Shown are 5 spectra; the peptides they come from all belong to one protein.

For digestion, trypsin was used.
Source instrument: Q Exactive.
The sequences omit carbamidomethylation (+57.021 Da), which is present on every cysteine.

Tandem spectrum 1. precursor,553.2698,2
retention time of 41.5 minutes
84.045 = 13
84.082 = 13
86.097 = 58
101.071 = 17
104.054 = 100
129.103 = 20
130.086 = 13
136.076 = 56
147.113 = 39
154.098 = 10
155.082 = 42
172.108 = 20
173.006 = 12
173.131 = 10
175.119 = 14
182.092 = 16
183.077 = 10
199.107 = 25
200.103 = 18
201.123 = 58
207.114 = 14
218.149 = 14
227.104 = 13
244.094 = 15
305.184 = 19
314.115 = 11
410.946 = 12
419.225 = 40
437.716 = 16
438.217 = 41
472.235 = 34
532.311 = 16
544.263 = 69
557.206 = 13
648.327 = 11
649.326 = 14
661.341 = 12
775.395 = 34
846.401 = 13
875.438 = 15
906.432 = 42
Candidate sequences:
1. QAMNEINSAK | almost certain, 99%
Identified fragments:
* 104.054 = immonium M
* 544.263 = parent-H2O++
* 86.097 = immonium L/I
* 201.123 = y2-NH3+
* 906.432 = y8+
* 419.225 = y4+
* 147.113 = y1+
* 775.395 = y7+
* 172.108 = a2+
* 129.103 = y1-H2O+
* 305.184 = y3+
* 200.103 = b2+
* 101.071 = a1+
* 532.311 = y5+
* 182.092 = b2-H2O+
* 244.094 = NE internal
* 218.149 = y2+
* 84.045 = immonium E-H2O
* 84.082 = immonium K-NH3
* 130.086 = y1-NH3+
* 557.206 = b5-NH3+
* 314.115 = b3-NH3+
* 183.077 = b2-NH3+

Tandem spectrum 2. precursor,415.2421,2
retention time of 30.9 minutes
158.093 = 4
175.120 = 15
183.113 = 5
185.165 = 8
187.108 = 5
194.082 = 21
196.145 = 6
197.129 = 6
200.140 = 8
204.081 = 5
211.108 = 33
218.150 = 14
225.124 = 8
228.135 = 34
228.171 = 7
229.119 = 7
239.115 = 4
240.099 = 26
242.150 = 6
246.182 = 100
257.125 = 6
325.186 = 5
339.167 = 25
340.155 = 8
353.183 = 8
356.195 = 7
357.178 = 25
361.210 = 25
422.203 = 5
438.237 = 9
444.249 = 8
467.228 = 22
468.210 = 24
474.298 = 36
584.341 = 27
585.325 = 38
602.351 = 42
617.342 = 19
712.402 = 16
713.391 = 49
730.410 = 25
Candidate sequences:
1. VQQLDVK | almost certain, 99%
Identified fragments:
* 246.182 = y2+
* 713.391 = y6-NH3+
* 602.351 = y5+
* 585.325 = y5-NH3+
* 474.298 = y4+
* 228.135 = b2+
* 211.108 = b2-NH3+
* 584.341 = y5-H2O+
* 357.178 = QLD internal
* 339.167 = b3-NH3+
* 730.410 = y6+
* 361.210 = y3+
* 712.402 = y6-H2O+
* 200.140 = a2+
* 229.119 = LD internal
* 228.171 = y2-H2O+
* 356.195 = b3+
* 257.125 = QQ internal
* 242.150 = QL internal

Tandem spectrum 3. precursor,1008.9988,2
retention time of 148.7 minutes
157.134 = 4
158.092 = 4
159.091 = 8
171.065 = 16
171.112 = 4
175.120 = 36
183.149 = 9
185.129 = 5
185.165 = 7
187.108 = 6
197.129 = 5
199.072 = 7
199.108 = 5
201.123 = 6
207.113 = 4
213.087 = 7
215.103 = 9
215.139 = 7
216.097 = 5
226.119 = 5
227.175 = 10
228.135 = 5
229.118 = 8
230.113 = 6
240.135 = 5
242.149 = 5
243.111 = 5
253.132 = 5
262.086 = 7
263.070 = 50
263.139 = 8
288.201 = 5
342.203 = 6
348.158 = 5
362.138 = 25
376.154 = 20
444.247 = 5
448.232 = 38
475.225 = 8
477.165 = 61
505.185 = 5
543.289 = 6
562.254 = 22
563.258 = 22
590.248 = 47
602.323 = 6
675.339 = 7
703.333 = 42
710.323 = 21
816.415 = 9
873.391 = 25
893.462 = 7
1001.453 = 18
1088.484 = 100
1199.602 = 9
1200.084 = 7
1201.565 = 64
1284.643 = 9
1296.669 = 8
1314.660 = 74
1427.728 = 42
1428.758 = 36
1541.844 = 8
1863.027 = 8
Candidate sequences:
1. DVM(+15.99)DLLLLSQYFDCIR | highly likely, 90%
Identified fragments:
* 1088.484 = y8+
* 1314.660 = y10+
* 1201.565 = y9+
* 477.165 = b4+
* 263.070 = M(+15.99)D internal
* 590.248 = b5+
* 703.333 = b6+
* 1427.728 = y11+
* 448.232 = y3+
* 175.120 = y1+
* 873.391 = y6+
* 362.138 = b3+
* 563.258 = y4+
* 562.254 = a5+
* 710.323 = y5+
* 376.154 = M(+15.99)DL internal
* 1001.453 = y7+
* 227.175 = LL internal
* 215.103 = b2+
* 816.415 = b7+
* 229.118 = DL internal
* 475.225 = VM(+15.99)DL internal
* 675.339 = a6+
* 201.123 = LS internal
* 342.203 = DLL internal
* 187.108 = a2+
* 288.201 = y2+
* 216.097 = SQ internal
* 158.092 = y1-NH3+

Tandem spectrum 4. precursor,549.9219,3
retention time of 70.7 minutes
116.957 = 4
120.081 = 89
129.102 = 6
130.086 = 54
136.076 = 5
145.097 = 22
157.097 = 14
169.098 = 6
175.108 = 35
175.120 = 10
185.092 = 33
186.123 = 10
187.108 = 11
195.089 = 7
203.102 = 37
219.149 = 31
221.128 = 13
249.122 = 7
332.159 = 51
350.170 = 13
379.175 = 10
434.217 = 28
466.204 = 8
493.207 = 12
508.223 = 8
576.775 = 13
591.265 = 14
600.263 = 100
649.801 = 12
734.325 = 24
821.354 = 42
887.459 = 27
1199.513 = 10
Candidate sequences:
1. TTFVPSGHSGGADAGMR | almost certain, 99%
Identified fragments:
* 600.263 = y13++
* 120.081 = immonium F
* 332.159 = b3-H2O+
* 821.354 = y9+
* 203.102 = b2+
* 175.108 = a2+
* 185.092 = b2-H2O+
* 434.217 = y4+
* 734.325 = y8+
* 591.265 = y13-H2O++
* 221.128 = TF-CO internal
* 350.170 = b3+
* 649.801 = y14++
* 175.120 = y1+
* 379.175 = PSGH internal
* 1199.513 = y13+
* 466.204 = PSGHS internal
* 508.223 = y11++
* 249.122 = TF internal
* 195.089 = GH internal

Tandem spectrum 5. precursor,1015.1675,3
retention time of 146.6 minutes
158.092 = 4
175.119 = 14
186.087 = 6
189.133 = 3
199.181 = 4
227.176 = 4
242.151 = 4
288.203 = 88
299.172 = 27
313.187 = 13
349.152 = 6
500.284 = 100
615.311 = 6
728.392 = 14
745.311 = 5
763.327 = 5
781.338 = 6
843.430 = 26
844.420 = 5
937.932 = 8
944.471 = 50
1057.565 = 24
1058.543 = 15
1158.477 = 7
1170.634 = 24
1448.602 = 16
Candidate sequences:
1. NALSETM(+15.99)SSYGYQILQALITDIDPDIR | almost certain, 99%
Identified fragments:
* 500.284 = y4+
* 288.203 = y2+
* 944.471 = y8+
* 299.172 = b3+
* 843.430 = y7+
* 1057.565 = y9+
* 1170.634 = y10+
* 1448.602 = b13+
* 728.392 = y6+
* 175.119 = y1+
* 313.187 = LQA internal
* 186.087 = b2+
* 349.152 = GYQ internal
* 615.311 = y5+
* 763.327 = b7+
* 745.311 = b7-H2O+
* 242.151 = QI internal
* 227.176 = IL internal
* 199.181 = IL-CO internal
* 158.092 = a2+

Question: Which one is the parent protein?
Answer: Band 7 domain-containing protein (THAPSDRAFT_268160, B8BTC7, Thalassiosira pseudonana).

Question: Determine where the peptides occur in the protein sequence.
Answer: VQQLDVK (49-55), NALSETMSSYGYQILQALITDIDPDIR (128-154), QAMNEINSAK (157-166), DVMDLLLLSQYFDCIR (230-245), TTFVPSGHSGGADAGMR (255-271).

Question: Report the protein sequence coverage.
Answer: Of 283 residues, they cover 77 (27%).